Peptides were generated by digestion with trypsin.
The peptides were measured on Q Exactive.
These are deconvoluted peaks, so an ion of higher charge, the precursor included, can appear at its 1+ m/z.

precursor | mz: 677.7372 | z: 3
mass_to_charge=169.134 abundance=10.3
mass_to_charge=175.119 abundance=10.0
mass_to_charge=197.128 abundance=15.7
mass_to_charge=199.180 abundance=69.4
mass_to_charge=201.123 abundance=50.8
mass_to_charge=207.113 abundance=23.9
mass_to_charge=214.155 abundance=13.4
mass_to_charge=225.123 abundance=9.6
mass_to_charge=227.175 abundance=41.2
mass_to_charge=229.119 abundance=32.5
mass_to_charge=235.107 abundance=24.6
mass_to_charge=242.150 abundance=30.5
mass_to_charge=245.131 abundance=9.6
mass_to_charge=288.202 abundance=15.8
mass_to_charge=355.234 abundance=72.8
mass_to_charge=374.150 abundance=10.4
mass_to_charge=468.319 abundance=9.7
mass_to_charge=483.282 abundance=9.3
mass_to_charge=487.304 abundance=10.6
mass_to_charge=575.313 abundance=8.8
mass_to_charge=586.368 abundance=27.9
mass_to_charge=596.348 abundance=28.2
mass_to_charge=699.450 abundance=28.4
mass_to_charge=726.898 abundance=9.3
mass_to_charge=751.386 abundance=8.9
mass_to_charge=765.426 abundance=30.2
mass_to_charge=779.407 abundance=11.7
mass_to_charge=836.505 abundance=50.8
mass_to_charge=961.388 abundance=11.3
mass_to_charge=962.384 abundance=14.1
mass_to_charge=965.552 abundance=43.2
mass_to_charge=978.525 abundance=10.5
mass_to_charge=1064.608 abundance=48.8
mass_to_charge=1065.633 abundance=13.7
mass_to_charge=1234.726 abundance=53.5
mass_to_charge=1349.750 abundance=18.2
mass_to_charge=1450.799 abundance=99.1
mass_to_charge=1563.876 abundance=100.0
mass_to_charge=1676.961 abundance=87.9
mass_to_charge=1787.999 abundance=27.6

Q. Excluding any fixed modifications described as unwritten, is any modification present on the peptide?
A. No modification to report.

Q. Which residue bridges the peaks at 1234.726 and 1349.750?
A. Measured gap 115.024 versus residue mass 115.027: a match to aspartate (D).

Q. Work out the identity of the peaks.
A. y1 (175.12); y4 (487.30); y5 (586.37); y6 (699.45); y7 (836.51); y8 (965.55); y8^2+ (483.28); y9 (1064.61); y11 (1234.73); y12 (1349.75); y13 (1450.80); y14 (1563.88); y15 (1676.96); b2 (227.18); b3 (355.23); b4 (468.32); y16-NH3 (1788.00); a2 (199.18); int VE-CO (201.12); int LQ-CO (214.16); int VE (229.12); int LQ (242.15)

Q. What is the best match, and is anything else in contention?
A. {"LLQILTDAVVEHLVLQAR": "almost certain, 99%"}

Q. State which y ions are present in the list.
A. y1, y4, y5, y6, y7, y8, y9, y11, y12, y13, y14 and y15.

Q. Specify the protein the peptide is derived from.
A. Uroporphyrinogen decarboxylase (NEMVEDRAFT_v1g190553, A7SJQ0), residues 192 to 209; the same sequence is also encoded elsewhere (other genes: 1).

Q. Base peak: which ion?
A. m/z 1563.876 represents y14, namely the last 14 residues (LTDAVVEHLVLQAR), charge 1+.

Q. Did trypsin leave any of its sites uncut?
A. No, none.